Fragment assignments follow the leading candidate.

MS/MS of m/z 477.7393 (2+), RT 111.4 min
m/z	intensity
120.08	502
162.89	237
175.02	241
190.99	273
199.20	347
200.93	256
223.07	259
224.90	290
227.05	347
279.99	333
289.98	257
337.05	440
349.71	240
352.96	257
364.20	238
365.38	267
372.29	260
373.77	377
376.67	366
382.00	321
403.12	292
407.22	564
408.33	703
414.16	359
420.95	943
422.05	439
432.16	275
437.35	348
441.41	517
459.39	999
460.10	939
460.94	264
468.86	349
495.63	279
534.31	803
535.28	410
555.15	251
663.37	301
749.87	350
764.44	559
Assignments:
y(1) +R	175.02
y(4) +LFV	534.31
y(5) +E	663.37
y(6) +T	764.44
b(2) +CS	190.99
a(2)	162.89
b(4)-H2O or y(3)-H2O	403.12
b(4) or y(3)	420.95
p-H2O^2+	468.86
imm. F	120.08
Ranked matches:
#1 CSTELFVR - 0.98
Chemical formula: C41H67N11O13S
Calculated mass: 953.4641 Da
Mass error: -0.0 ppm
Matched intensity: 28%
Bond coverage: 4 of 7
Protein's organism: Homo sapiens

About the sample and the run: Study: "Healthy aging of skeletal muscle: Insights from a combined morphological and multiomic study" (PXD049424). The sample comes from Homo sapiens. Experimental condition: material: skeletal muscle biopsy; clinical group: healthy (no neuromuscular disorder); extract: whole tissue protein lysate, tryptic digest. Proteins were digested with trypsin. The fragmentation method was HCD, and the measurements were made on Orbitrap Fusion Lumos. The fragment scans are low resolution (about ±0.5 m/z).